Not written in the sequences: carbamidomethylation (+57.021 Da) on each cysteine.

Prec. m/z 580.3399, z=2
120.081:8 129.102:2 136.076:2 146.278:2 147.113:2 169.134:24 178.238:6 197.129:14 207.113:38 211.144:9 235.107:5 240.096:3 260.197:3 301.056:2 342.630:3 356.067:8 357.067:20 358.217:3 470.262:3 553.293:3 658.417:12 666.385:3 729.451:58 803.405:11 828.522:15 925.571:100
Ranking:
- SFPVAGVELLK - 99%
Chemical formula: C55H90N12O15
Calculated monoisotopic mass: 1158.6649 Da
Mass error: +0.3 ppm
Bonds covered: 6 of 10
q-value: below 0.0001
From protein: Glyoxylate reductase/hydroxypyruvate reductase (LOC113497316, A0A7E5VWY3)
Location: 12-22
Protein's organism: Trichoplusia ni
Measured neutral mass: 1158.665 Da
Order not fixed by the main ion series: S1-F2, G6-L9
Labelled peaks:
120.081 8 imm. F
129.102 2 y_1-H2O
136.076 2 unknown
146.278 2 unknown
147.113 2 y_1
169.134 24 internal PV-CO
178.238 6 unknown
197.129 14 internal PV
207.113 38 a_2
211.144 9 unknown
235.107 5 b_2
240.096 3 unknown
260.197 3 y_2
301.056 2 unknown
342.630 3 unknown
356.067 8 unknown
357.067 20 unknown
358.217 3 unknown
470.262 3 unknown
553.293 3 unknown
658.417 12 y_6
666.385 3 unknown
729.451 58 y_7
803.405 11 unknown
828.522 15 y_8
925.571 100 y_9

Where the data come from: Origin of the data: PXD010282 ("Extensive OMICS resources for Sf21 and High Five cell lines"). The study covers Spodoptera frugiperda and Trichoplusia ni. Peptides were produced with trypsin as the protease. Peaks come from MaxQuant's processed lists, in which most multiply charged fragments are given as 1+.